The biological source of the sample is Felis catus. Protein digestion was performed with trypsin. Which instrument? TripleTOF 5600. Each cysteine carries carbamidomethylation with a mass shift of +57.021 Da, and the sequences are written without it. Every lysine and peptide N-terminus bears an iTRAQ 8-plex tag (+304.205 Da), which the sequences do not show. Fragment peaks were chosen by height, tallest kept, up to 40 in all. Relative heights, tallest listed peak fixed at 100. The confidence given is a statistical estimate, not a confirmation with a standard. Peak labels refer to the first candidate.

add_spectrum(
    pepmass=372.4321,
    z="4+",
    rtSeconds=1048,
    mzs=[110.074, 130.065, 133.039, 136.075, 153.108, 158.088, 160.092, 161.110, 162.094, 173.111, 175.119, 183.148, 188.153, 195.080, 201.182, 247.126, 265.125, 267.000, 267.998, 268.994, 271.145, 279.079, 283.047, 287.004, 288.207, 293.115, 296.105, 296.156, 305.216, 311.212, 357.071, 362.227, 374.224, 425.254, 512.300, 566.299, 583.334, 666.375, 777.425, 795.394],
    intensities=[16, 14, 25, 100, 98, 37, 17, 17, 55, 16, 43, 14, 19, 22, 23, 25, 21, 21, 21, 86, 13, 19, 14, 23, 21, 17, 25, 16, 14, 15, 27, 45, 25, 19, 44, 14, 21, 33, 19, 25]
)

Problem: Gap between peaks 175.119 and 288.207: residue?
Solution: With a residue mass of 113.084, leucine or isoleucine (L/I) matches the gap of 113.088.

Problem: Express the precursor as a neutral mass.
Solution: With 1.00728 as the proton mass, (m/z − 1.00728) × 4 = 1485.699 Da.

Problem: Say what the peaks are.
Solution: H immonium at 110.074 | Y immonium at 136.075 | y1 at 175.119 | y2 at 288.207 | whole tag at 305.216 | y3 at 425.254 | y4 at 512.300 | y5-NH3 at 566.299 | y5 at 583.334 | y6-CH4SO at 666.375

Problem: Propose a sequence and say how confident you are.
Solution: CYEM(+15.99)ASHLR
Confidence: highly likely, 95%
Could also be: none found

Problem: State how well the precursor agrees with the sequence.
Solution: The theoretical value, m/z 372.4326, yields a relative error of -1.2 ppm.